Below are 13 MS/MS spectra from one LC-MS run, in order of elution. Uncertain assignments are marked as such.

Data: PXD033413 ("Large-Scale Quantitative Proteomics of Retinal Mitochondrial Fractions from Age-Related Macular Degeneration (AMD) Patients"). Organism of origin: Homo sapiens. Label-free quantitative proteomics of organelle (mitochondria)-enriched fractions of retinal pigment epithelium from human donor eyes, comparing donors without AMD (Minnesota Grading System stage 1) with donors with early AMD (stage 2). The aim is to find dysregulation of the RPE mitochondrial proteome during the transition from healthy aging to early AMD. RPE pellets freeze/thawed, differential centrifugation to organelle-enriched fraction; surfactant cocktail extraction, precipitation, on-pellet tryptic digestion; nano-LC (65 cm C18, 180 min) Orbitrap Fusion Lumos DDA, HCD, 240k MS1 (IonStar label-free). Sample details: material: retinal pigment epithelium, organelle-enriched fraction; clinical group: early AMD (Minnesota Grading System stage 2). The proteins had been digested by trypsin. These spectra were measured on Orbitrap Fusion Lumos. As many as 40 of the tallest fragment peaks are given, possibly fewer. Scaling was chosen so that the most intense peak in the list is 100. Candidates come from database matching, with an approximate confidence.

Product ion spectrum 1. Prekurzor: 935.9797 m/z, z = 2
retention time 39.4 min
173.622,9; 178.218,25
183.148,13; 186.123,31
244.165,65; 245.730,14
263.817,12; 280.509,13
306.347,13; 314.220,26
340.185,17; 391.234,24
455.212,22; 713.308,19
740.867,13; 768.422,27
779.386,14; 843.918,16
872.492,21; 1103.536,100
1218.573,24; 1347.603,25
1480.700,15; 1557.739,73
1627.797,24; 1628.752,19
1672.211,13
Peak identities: 244.165 y2 +PK, 391.234 y3 +F, 1103.536 y10, 1218.573 y11 +D, 1347.603 y12 +E, 1557.739 y14 +PI, 779.386 y14²⁺, 186.123 b2 +GK, 314.220 b3 +K, 768.422 b7, 740.867 b14²⁺, 1627.797 b15 +F, 340.185 int(PIE), 455.212 int(PIED)
Rank 1: GKKPIEDPANDTVDFPK - 0.90

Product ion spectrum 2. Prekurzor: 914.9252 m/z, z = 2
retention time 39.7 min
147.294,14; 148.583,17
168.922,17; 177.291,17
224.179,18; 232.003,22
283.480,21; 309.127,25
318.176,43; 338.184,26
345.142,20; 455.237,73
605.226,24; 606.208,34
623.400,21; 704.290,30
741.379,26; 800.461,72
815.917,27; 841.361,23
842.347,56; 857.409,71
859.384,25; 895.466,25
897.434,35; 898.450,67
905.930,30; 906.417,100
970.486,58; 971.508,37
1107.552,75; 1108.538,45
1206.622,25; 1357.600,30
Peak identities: 318.176 y3 +GNK, 455.237 y4 +H, 857.409 y8, 970.486 y9 +L, 1107.552 y10 +H, 1206.622 y11 +V, 345.142 b3 +QDT, 605.226 b5-H2O, 606.208 b5-NH3, 704.290 b6-H2O, 841.361 b7-H2O, 1357.600 b12-NH3, 905.930 precursor-H2O²⁺, 906.417 precursor-NH3²⁺, 309.127 int(HGN), 338.184 int(HLS)
Rank 1: QDTYDVHLSLSDHGNK - 0.90

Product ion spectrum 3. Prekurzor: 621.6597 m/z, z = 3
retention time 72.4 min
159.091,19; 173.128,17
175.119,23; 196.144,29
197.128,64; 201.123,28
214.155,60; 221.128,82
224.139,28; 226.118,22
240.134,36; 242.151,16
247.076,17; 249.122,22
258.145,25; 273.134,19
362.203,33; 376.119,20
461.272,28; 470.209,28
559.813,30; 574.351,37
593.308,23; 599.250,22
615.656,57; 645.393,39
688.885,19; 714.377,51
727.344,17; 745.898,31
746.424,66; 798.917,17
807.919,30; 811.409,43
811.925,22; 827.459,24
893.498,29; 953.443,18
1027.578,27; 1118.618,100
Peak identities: 362.203 y3 +SQK, 461.272 y4 +V, 574.351 y5 +L, 645.393 y6 +A, 893.498 y8 +FT, 1118.618 y10 +PQ, 559.813 y10²⁺, 745.898 y13²⁺ +DEK, 811.409 y14²⁺ +M, 242.151 b2 +QL, 258.145 y2-NH3, 224.139 b2-H2O, 470.209 b4-H2O, 599.250 b5-H2O, 727.344 b6-H2O, 953.443 b8-NH3, 214.155 a2, 615.656 precursor-H2O³⁺, 221.128 int(FT-CO), 226.118 int(PQ), 247.076 int(MD), 249.122 int(FT), 376.119 int(MDE)
Rank 1: QLMDEKPQFTALVSQK - 0.99

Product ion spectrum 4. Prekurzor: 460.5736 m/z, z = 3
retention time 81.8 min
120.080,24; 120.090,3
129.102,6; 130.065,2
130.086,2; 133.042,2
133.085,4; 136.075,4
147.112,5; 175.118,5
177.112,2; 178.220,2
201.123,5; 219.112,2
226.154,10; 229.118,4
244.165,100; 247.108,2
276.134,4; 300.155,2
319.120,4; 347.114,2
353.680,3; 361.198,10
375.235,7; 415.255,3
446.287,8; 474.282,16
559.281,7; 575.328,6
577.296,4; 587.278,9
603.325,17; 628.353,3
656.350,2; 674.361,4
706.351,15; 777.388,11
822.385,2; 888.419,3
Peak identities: 147.112 y1 +K, 706.351 y6, 353.680 y6²⁺, 777.388 y7 +A, 603.325 b6, 674.361 b7 +A, 129.102 y1-H2O, 130.086 y1-NH3, 656.350 b7-H2O
Rank 1: SMGLTLAESELTK - 0.90

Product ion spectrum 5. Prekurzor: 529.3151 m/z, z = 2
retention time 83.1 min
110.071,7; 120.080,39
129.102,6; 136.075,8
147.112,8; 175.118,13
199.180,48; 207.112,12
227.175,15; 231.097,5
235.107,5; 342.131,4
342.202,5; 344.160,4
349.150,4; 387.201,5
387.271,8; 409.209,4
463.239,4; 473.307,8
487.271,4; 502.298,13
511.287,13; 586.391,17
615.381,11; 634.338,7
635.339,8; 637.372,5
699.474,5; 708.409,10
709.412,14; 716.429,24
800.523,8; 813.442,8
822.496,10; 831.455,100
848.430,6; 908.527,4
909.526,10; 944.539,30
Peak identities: 175.118 y1 +R, 387.271 y3 +IV, 502.298 y4 +D, 615.381 y5 +I, 716.429 y6 +T, 831.455 y7 +D, 944.539 y8 +L, 227.175 b2 +IL, 342.202 b3 +D, 813.442 y7-H2O, 199.180 a2
Rank 1: ILDTIDIVR - 0.99

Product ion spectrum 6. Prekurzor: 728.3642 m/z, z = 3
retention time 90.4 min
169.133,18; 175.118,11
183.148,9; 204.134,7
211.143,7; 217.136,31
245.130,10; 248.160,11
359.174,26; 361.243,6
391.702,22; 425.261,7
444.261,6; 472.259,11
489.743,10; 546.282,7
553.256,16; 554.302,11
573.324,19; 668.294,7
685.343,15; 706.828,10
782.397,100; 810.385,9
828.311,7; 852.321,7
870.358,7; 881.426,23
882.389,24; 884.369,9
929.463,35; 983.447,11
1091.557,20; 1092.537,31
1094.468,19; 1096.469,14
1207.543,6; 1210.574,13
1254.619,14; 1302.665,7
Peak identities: 175.118 y1 +R, 425.261 y3 +LH, 554.302 y4 +E, 685.343 y5 +M, 782.397 y6 +P, 391.702 y6²⁺, 929.463 y7 +F, 1092.537 y8 +Y, 1302.665 y10 +PL, 810.385 b7, 881.426 b8 +A, 489.743 b9²⁺ +P, 1091.557 b10 +L, 546.282 b10²⁺, 1254.619 b11 +Y, 183.148 int(PL-CO), 211.143 int(PL)
Rank 1: NKDHPAFAPLYFPMELHR - 0.99

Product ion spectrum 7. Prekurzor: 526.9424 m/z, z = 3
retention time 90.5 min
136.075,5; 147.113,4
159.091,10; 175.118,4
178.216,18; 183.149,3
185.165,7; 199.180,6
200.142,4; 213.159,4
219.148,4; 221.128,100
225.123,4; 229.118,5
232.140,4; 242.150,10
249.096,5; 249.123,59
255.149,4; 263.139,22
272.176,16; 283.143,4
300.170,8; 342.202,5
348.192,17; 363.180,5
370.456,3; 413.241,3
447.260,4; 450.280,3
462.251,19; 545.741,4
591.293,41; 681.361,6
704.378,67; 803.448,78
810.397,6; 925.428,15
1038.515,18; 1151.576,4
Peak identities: 147.113 y1 +K, 447.260 y4 +KGD, 681.361 y6 +SF, 810.397 y7 +E, 925.428 y8 +D, 1038.515 y9 +L, 1151.576 y10 +L, 242.150 b2 +LQ, 225.123 b2-NH3, 159.091 immonium W
Rank 1: LQWLLDESFKGDK - 0.90
Probably co-isolated: TFVLEVMGR/2 at m/z 526.28, with 175.118 y1, 232.140 y2, 249.123 b2, 348.192 b3, 363.180 y3, 462.251 y4, 591.293 y5, 704.378 y6, 803.448 y7

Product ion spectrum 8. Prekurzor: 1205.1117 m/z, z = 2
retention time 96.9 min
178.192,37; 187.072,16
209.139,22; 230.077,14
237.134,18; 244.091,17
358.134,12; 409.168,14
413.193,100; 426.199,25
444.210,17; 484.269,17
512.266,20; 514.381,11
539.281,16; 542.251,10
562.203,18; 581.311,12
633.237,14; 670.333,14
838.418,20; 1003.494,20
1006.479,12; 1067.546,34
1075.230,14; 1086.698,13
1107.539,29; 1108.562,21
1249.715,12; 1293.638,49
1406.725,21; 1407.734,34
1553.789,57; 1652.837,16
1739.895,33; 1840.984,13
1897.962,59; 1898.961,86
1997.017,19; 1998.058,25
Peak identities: 1006.479 y9, 1107.539 y10 +T, 1293.638 y12 +SV, 1406.725 y13 +L, 1553.789 y14 +F, 1652.837 y15 +V, 1739.895 y16 +S, 1897.962 y18 +GT, 1997.017 y19 +V, 1067.546 y20²⁺ +H, 413.193 b3 +FQH, 512.266 b4 +V, 670.333 b6 +GT, 1003.494 b9 +SVF, 838.418 b8-H2O, 484.269 a4, 187.072 int(GE), 209.139 int(HV-CO), 237.134 int(HV), 1407.734 y13 13C, 1898.961 y18 13C
Rank 1: FQHVGTSVFLSVTGEQYGSPIR - 0.90

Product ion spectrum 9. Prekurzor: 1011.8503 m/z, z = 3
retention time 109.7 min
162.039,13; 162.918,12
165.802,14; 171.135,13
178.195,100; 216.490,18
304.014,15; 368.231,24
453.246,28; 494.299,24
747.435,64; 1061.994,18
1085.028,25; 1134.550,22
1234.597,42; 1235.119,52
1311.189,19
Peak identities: 494.299 y4, 747.435 y7 +PGV, 1085.028 y21²⁺, 1134.550 y22²⁺ +V, 1234.597 y24²⁺ +SI, 453.246 b6
Rank 1: AGGPLGLSIVGGSDHSSHPFGVQEPGVFISK - 0.60

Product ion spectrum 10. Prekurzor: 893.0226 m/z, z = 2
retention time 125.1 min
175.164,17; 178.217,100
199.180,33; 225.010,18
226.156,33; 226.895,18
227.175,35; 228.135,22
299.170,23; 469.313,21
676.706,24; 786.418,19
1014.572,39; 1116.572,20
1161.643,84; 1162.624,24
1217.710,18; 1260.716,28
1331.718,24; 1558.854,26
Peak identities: 469.313 y4, 1014.572 y9, 1161.643 y10 +F, 1260.716 y11 +V, 1558.854 y14 +LNA, 227.175 b2 +II, 226.156 y2-H2O, 199.180 a2, 228.135 int(LN), 299.170 int(LNA)
Rank 1: IILNAVFGFINNPKPK - 0.90

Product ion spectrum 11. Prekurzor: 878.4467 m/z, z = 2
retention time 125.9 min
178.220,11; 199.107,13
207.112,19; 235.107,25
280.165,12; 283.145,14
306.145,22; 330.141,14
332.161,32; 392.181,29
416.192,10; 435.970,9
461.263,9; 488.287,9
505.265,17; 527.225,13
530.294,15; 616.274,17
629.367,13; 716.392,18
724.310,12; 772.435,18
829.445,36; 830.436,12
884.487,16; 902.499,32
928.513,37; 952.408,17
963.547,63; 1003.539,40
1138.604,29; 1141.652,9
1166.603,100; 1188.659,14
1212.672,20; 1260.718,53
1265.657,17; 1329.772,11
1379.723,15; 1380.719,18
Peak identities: 488.287 y4, 716.392 y6 +VE, 902.499 y8 +SV, 1003.539 y9 +T, 1166.603 y10 +Y, 1379.723 y12 +NV, 235.107 b2 +AY, 306.145 b3 +A, 884.487 y8-H2O, 207.112 a2, 1380.719 y12 13C
Rank 1: AYAANVYTSVVEELAR - 0.99

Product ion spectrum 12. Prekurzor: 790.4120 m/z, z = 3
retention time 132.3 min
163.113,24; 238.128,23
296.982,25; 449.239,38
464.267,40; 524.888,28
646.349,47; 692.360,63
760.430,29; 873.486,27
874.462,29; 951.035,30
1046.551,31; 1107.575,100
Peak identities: 646.349 y5, 873.486 y7 +NL, 1107.575 y9 +SF, 464.267 b4, 692.360 b6 +PM, 874.462 b8-H2O
Rank 1: NHVLPMISEAGLSFNLIQTER - 0.90

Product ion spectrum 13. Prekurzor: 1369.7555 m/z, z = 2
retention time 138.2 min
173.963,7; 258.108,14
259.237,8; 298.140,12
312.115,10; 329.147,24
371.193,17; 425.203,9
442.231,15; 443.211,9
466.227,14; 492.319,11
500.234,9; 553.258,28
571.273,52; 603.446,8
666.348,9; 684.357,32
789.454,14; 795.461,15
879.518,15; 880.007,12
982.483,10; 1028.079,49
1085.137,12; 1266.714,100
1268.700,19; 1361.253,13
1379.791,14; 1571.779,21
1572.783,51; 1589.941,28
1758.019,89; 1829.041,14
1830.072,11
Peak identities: 1266.714 y12, 1379.791 y13 +L, 1589.941 y15 +PL, 795.461 y15²⁺, 1758.019 y17 +PA, 879.518 y17²⁺, 1829.041 y18 +A, 1028.079 y20²⁺ +PE, 371.193 b3 +ELQ, 500.234 b4 +E, 571.273 b5 +A, 684.357 b6 +L, 553.258 b5-H2O, 666.348 b6-H2O, 1361.253 precursor-NH3²⁺, 258.108 int(QE), 298.140 int(PEA), 329.147 int(QEA), 442.231 int(LQEA), 466.227 int(PEAPA), 492.319 int(PAPLL)
Rank 1: ELQEALPEAPAPLLPHITATSLLGTR - 0.90